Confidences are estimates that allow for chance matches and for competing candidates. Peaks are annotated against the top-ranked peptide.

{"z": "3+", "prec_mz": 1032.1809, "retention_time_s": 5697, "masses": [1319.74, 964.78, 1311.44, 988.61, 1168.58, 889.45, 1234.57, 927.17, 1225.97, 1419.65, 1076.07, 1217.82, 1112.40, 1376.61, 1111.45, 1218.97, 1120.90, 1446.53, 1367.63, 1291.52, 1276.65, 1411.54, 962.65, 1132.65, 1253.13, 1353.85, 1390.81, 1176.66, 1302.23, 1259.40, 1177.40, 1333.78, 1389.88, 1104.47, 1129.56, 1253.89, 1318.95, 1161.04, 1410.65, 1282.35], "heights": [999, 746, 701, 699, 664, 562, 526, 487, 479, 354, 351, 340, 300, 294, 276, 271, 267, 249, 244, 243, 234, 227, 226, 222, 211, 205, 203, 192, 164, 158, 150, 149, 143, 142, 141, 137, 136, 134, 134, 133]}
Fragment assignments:
ion	m/z
y10	1129.56
y11	1276.65
y21(2+)	1176.66
y22(2+)	1234.57
y26(2+)	1419.65
b24(3+)	889.45
b25(2+)	1389.88
b25(3+)	927.17
b26(2+)	1446.53
b26(3+)	964.78
Candidate: [Acetyl]-SKSIGIDLGTTYSC[Carbamidomethyl]VGHFSNNRVEIIAN (prob. 0.90)
PTMs: acetylation on the N-terminus and carbamidomethylation on C14
Chemical formula: C133H212N38O45S
Precursor error: +0.6 ppm
Intensity explained: 29%
Stretches of unproven order: S1-K2, S3-I6, L8-H17, S19-E24, A27-N28

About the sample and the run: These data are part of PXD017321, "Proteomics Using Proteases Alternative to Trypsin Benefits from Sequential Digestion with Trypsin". The sample derives from Schizosaccharomyces pombe OY26. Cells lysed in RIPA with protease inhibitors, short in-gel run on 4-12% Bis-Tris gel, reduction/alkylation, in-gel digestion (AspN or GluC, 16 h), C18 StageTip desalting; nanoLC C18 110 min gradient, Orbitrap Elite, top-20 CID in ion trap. Recorded for this sample: strain: oy26; material: whole cell lysate; extract: in-gel digest with AspN. Peptides were generated by digestion with Asp-N. Acquisition: CID on LTQ Orbitrap Elite. Fragments were measured at unit resolution, so match them within 0.5 m/z.